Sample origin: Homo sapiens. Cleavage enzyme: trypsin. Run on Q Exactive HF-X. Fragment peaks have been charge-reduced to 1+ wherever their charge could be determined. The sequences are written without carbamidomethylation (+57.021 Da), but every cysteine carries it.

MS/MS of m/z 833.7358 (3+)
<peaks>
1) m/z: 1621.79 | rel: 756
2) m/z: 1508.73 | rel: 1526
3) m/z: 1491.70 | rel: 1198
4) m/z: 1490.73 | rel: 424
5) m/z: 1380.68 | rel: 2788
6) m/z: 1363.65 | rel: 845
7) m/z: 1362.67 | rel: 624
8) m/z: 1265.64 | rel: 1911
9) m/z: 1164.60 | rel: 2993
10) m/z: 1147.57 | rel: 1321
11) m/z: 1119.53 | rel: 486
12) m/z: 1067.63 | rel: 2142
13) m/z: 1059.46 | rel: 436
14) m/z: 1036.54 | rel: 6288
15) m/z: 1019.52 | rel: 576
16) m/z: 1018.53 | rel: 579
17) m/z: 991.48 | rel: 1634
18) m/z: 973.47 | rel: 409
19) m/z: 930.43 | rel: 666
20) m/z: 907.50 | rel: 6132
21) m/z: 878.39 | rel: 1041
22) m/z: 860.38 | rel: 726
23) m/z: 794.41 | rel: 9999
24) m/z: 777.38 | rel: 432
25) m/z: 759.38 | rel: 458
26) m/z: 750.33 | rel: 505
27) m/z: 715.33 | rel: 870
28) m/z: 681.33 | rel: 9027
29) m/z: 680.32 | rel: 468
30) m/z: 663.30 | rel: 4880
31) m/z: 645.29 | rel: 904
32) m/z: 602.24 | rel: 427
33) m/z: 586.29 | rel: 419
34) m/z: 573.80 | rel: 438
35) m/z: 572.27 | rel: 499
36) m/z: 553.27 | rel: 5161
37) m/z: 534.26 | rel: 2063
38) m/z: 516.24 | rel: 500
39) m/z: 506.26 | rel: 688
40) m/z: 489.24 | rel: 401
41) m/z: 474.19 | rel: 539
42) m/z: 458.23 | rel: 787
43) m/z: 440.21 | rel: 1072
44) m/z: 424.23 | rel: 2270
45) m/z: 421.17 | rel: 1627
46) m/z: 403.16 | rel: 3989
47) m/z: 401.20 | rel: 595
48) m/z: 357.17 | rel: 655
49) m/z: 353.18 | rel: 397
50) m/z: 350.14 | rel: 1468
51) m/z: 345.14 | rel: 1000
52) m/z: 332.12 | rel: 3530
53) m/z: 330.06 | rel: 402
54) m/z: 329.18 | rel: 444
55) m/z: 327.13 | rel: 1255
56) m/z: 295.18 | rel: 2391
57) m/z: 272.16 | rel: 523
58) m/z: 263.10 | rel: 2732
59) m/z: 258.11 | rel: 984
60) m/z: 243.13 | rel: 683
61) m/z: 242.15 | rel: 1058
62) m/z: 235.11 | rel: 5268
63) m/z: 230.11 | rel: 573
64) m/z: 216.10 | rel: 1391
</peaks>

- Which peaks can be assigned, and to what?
  295.18 y2 +NR[+6.0201], 424.23 y3 +E, 553.27 y4 +E, 681.33 y5 +Q, 794.41 y6 +L, 907.50 y7 +L, 1036.54 y8 +E, 1164.60 y9 +Q, 1265.64 y10 +T, 1380.68 y11 +D, 1508.73 y12 +Q, 263.10 b2 +DF, 350.14 b3 +S, 421.17 b4 +A, 534.26 b5 +L, 663.30 b6 +E, 750.33 b7 +S, 878.39 b8 +Q, 991.48 b9 +L, 1119.53 b10 +Q, 777.38 y6-NH3, 1018.53 y8-H2O, 1019.52 y8-NH3, 1147.57 y9-NH3, 573.80 y9-H2O++, 1362.67 y11-H2O, 1363.65 y11-NH3, 1490.73 y12-H2O, 1491.70 y12-NH3, 332.12 b3-H2O, 403.16 b4-H2O, 516.24 b5-H2O, 645.29 b6-H2O, 860.38 b8-H2O, 973.47 b9-H2O, 235.11 a2, 506.26 a5, 216.10 internal SQ, 230.11 internal TQ, 242.15 internal QL, 243.13 internal LE, 258.11 internal QE, 272.16 internal SAL, 327.13 internal ESQ-H2O, 329.18 internal SQL, 345.14 internal ESQ, 357.17 internal LQD, 401.20 internal SALE, 458.23 internal LESQ, 474.19 internal DTQE

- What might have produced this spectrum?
  DFSALESQLQDTQELLQEENR[+6.0201]
Reliability: confident

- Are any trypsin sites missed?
  Count: 0.

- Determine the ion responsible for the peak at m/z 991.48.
  For m/z 991.48, the assignment is b9: the first 9 residues (DFSALESQL), charge 1+.

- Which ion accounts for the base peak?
  m/z 794.41 is y6: the last 6 residues (LQEENR), charge 1+.